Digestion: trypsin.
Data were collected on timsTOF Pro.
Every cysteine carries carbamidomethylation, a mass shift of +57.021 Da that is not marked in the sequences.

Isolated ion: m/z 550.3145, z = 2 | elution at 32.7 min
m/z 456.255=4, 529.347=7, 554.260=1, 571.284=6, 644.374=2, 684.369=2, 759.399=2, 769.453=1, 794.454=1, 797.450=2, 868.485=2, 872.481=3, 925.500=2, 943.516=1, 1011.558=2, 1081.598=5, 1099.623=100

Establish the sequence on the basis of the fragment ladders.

Neutral precursor mass: 1098.614 Da, from m/z 550.3145 at charge 2+.

The y series is read from the C-terminus and starts from water plus a proton (19.018):
y(n) 529.347: +510.329 = a gap of unknown composition
y(n) 644.374: +115.027 = D
y(n) 759.399: +115.025 = D
y(n) 872.481: +113.082 = L/I
Between the last y ion and the whole peptide (MH+): 227.14 = possibly A + R, or L/I + N, or Q + V

b series, N-terminal residue first, counted from a proton (1.007):
b(n) 456.255: +455.248 = a gap of unknown composition
b(n) 571.284: +115.029 = D
b(n) 684.369: +113.085 = L/I
b(n) 797.450: +113.081 = L/I
b(n) 868.485: +71.035 = A
b(n) 925.500: +57.015 = G
(MH+ - H2O) less the final b ion: 156.11 = R

These singly charged ions give only part of the sequence: [gap 227.14]LDDLLAGR. Leu and Ile weigh the same, so both are written L.

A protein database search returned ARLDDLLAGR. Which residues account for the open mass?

AR weighs 227.138, for the gap of 227.14.
The whole peptide comes to 1098.615 Da, against 1098.614 measured.

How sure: 0.99
Identified fragments: [(456.255, "b4"), (529.347, "y5"), (554.260, "b5-NH3"), (571.284, "b5"), (644.374, "y6"), (684.369, "b6"), (759.399, "y7"), (769.453, "a7"), (797.450, "b7"), (868.485, "b8"), (872.481, "y8"), (925.500, "b9"), (1011.558, "y9-NH3"), (1099.623, "precursor")]